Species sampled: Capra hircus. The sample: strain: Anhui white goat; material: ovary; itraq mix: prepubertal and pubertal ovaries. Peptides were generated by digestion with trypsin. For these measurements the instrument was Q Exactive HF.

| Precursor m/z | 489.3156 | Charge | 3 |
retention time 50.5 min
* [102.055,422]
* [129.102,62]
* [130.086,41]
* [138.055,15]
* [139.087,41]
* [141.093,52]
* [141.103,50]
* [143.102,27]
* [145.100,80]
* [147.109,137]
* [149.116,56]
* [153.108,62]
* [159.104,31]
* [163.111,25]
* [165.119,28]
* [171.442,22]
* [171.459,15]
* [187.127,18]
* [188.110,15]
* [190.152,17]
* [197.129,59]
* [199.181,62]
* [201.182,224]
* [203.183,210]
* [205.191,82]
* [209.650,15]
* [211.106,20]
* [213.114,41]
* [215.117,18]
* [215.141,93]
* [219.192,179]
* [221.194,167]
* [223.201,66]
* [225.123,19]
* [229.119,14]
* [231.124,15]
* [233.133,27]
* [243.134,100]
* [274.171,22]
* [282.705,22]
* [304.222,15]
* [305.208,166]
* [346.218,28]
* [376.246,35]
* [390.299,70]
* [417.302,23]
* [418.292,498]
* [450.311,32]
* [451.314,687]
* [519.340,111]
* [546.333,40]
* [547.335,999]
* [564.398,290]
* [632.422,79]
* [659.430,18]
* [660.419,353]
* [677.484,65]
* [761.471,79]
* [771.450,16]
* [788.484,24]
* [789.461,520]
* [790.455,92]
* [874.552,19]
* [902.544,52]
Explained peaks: 451.314 y1, 564.398 y2, 282.705 y2^2, 677.484 y3, 418.292 b1, 547.335 b2, 660.419 b3, 789.461 b4, 902.544 b5, 771.450 b4-H2O, 390.299 a1, 519.340 a2, 632.422 a3, 761.471 a4, 874.552 a5, 225.123 int. EI-H2O, 243.134 int. EI, 102.055 E immonium, 305.208 whole tag
Interpretation: (itraq8)-LEIELLK(itraq8)
ID confidence: secure, 98%
Other possibilities: none in contention
Theoretical neutral mass: 1464.9377 Da; Precursor error: -8.7 ppm; Intensity explained: 65%; Bonds covered: 6 of 6; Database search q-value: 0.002; Precursor neutral mass: 1464.925 Da; Residues the ladder does not order: none